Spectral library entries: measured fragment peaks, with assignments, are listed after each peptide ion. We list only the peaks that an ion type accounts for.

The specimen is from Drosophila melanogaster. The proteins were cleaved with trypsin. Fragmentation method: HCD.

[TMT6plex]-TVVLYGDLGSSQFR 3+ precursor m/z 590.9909
112.087 (3) R-NH3 immonium
120.081 (12) F immonium
136.076 (100) Y immonium
158.093 (9) y1-NH3+
175.119 (24) y1+
201.124 (13) internal-DL-CO
216.098 (5) internal-SQ
221.093 (5) internal-YG
229.119 (4) internal-DL
230.171 (18) tag ion
303.224 (3) a1+
305.162 (7) y2-NH3+
322.187 (5) y2+
331.219 (15) b1+
336.120 (8) internal-YGD
402.292 (5) a2+
430.287 (41) b2+
501.361 (9) a3+
529.356 (70) b3+
537.279 (7) y4+
614.446 (4) a4+
624.311 (9) y5+
642.440 (46) b4+
663.323 (3) y6-H2O+
681.333 (41) y6+
794.418 (10) y7+
966.466 (8) y9+
967.470 (8) y9+ M+1
977.554 (10) b7+
ID confidence: firm, 99%

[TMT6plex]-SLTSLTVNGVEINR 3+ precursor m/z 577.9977
158.092 (38) y1-NH3+
172.071 (33) internal-NG
173.128 (38) internal-SL-CO
175.119 (82) y1+
201.123 (27) internal-SL
230.170 (69) tag ion
271.140 (36) internal-VNG
272.135 (22) y2-NH3+
317.202 (45) b1+
402.245 (32) y3+
402.292 (20) a2+
430.286 (48) b2+
531.288 (35) y4+
531.334 (62) b3+
590.371 (32) a4+
600.356 (66) b4-H2O+
618.366 (100) b4+
687.378 (28) y6+
731.450 (29) b5+
801.424 (39) y7+
814.487 (53) b6-H2O+
ID confidence: firm, 99%